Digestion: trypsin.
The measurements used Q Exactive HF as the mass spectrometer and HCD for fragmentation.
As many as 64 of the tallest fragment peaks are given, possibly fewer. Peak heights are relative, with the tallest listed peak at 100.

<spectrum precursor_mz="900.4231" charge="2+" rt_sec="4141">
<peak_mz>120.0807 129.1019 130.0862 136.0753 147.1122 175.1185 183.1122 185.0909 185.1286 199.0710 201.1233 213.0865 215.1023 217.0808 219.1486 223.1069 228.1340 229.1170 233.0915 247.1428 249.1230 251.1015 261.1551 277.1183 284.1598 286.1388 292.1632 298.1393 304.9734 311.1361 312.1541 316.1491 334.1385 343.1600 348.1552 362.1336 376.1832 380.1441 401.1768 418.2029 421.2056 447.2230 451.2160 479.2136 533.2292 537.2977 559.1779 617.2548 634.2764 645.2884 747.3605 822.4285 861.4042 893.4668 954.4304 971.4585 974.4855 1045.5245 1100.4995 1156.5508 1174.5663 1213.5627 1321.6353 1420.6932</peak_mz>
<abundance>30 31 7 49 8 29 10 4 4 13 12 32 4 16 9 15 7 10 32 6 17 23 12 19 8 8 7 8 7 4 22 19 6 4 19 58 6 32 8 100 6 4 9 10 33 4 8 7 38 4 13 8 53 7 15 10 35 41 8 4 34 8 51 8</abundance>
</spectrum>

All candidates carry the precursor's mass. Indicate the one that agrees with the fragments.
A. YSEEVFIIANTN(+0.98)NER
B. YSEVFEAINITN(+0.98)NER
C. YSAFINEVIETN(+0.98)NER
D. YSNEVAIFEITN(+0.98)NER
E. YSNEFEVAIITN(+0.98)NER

Pick B, YSEVFEAINITN(+0.98)NER.

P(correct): 0.99
Marked peaks: 175.1185 = y1, 418.2029 = y3, 533.2292 = y4, 634.2764 = y5, 747.3605 = y6, 861.4042 = y7, 974.4855 = y8, 1045.5245 = y9, 1174.5663 = y10, 1321.6353 = y11, 1420.6932 = y12, 251.1015 = b2, 380.1441 = b3, 479.2136 = b4, 401.1768 = y3-NH3, 617.2548 = y5-NH3, 1156.5508 = y10-H2O, 233.0915 = b2-H2O, 362.1336 = b3-H2O, 223.1069 = a2, 451.2160 = a4, 185.1286 = int. AI, 199.0710 = int. SE-H2O, 201.1233 = int. EV-CO, 217.0808 = int. SE, 219.1486 = int. VF-CO, 228.1340 = int. IN, 229.1170 = int. EV, 247.1428 = int. VF, 249.1230 = int. FE-CO, 277.1183 = int. FE, 298.1393 = int. SEV-H2O, 316.1491 = int. SEV, 348.1552 = int. FEA, 376.1832 = int. EVF, 447.2230 = int. VFEA, 120.0807 = imm F, 136.0753 = imm Y